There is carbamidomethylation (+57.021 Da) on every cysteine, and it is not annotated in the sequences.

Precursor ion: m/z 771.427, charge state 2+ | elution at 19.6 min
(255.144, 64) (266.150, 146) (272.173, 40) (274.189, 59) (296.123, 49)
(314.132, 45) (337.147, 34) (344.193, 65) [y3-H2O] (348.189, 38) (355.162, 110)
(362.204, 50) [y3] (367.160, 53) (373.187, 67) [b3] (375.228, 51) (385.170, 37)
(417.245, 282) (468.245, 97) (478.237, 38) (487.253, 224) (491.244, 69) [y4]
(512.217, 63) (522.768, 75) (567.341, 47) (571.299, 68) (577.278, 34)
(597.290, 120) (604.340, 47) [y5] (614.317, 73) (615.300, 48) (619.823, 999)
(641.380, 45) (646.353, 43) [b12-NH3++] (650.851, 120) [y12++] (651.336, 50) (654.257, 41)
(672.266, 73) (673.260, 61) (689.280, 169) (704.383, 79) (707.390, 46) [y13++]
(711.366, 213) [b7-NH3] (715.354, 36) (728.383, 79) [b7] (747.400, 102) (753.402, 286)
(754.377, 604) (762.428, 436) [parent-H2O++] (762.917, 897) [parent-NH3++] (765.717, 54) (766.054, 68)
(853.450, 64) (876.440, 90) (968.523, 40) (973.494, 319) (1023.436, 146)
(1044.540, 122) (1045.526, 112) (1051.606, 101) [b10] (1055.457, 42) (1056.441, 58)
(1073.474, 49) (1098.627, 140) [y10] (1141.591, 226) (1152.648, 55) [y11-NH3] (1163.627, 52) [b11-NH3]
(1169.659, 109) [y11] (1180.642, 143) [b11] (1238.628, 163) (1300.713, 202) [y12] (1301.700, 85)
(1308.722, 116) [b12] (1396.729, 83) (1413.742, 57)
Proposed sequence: QLMAGARPILEQSK
Match confidence: confident
Chemical formula: C66H116N20O20S
Bonds covered: 9 of 13
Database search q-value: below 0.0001
Measured neutral mass: 1540.839 Da
Order not shown by the fragments: G5-R7, P8-I9, S13-K14

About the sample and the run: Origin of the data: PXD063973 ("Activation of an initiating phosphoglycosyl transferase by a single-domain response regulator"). Sample origin: Myxococcus xanthus DK 1622. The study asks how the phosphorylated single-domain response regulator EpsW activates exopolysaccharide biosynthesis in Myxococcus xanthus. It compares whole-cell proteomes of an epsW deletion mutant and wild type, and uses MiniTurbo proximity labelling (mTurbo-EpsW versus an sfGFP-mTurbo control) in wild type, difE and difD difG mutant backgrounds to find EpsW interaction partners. Recorded for this sample: strain: DK1622 background; material: cells. Protease used: trypsin. Fragmentation was carried out by HCD, with Orbitrap Exploris 480 as the instrument.